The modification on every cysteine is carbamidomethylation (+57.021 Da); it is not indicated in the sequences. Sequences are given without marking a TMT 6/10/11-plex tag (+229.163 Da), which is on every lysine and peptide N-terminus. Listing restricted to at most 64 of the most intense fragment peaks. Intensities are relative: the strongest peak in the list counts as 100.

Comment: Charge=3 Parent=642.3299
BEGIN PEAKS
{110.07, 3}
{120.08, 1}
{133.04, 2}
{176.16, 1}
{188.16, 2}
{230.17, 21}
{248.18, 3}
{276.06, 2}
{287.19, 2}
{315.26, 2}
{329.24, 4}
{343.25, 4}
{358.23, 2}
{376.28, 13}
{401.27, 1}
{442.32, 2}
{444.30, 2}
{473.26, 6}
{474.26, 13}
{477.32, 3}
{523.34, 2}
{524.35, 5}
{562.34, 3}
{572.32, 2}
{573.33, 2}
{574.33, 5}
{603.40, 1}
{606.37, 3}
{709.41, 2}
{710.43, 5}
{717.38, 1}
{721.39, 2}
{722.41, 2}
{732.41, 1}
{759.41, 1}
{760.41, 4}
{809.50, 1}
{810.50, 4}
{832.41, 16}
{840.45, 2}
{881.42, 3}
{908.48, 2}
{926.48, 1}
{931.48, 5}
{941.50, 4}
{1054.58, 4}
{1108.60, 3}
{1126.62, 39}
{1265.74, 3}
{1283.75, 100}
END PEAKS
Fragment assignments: y1 376.28 | y2 477.32 | y3 606.37 | y4 721.39 | y5 881.42 | b1 329.24 | b2 442.32 | b4 717.38 | b5 832.41 | b6 931.48 | imm(C(cam)) 133.04 | intact tag 230.17
Best hit: VLCDDVICDETK
Probability: 0.99
Calculated mass: 1923.9687 Da
Matched intensity: 24%
Backbone bonds with an ion: 10 of 11
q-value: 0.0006
Species: Homo sapiens
Observed mass: 1923.968 Da
Order taken from the database: C3-D4

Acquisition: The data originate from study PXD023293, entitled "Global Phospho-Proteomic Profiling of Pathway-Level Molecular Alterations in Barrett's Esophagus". Sample from Homo sapiens. Recorded for this sample: material: esophageal biopsy; multiplexed: Barrett's esophagus, paired adjacent normal and non-Barrett's control biopsies. Proteins were subjected to digestion with trypsin. The instrument used was Q Exactive HF-X. Fragment peaks have been charge-reduced to 1+ wherever their charge could be determined.